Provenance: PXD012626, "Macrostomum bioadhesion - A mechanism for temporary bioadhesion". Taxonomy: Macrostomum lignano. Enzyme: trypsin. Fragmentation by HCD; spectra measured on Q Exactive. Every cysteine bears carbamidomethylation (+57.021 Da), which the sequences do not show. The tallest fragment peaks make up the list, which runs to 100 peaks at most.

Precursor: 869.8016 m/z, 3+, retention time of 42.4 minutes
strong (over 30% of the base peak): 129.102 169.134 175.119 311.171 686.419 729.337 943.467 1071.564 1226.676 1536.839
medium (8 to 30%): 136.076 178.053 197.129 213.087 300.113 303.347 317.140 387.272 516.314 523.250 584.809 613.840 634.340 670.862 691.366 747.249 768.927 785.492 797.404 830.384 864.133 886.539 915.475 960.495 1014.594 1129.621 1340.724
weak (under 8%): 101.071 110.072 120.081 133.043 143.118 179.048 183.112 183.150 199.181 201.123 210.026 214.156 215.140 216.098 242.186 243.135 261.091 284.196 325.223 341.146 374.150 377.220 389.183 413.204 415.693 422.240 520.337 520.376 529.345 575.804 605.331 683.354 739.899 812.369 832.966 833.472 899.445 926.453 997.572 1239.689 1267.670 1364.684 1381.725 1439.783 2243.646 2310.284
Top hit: CRPSLDTLKPVNPDQTVGIEIVR
Reliability: high, 99%
Formula: C112H191N33O36S
Matched intensity: 76%
Cleavages seen: 16 of 22
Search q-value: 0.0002
Residues whose order the peaks leave open: C1-R2, P3-D6, G18-I19, I21-V22
Labelled peaks:
mz,ion
101.071,imm Q
133.043,a1
169.134,int(PV-28)
175.119,y1
183.112,int(SL-18)
197.129,int(PV)
201.123,int(SL)
213.087,int(PD)
215.140,int(TL)
242.186,int(LK)
243.135,int(IE)
300.113,b2-17
311.171,int(PVN)
317.140,b2
325.223,int(KPV)
341.146,int(PDQ)
387.272,y3
413.204,int(PSLD)
415.693,b7^2
516.314,y4
523.250,int(PVNPD)
575.804,b10-18^2
584.809,b10^2
605.331,y11-17^2
613.840,y11^2
634.340,b11^2
670.862,y12^2
686.419,y6
691.366,b12^2
729.337,b6
739.899,b13^2
768.927,y14^2
785.492,y7
797.404,b14^2
812.369,b7-18
830.384,b7
832.966,y15^2
833.472,y15^2 isotope
864.133,precursor-17^3
886.539,y8
915.475,a8
943.467,b8
997.572,y9-17
1014.594,y9
1071.564,b9
1129.621,y10
1226.676,y11
1239.689,a11
1267.670,b11
1340.724,y12
1364.684,b12-17
1381.725,b12
1439.783,y13
1536.839,y14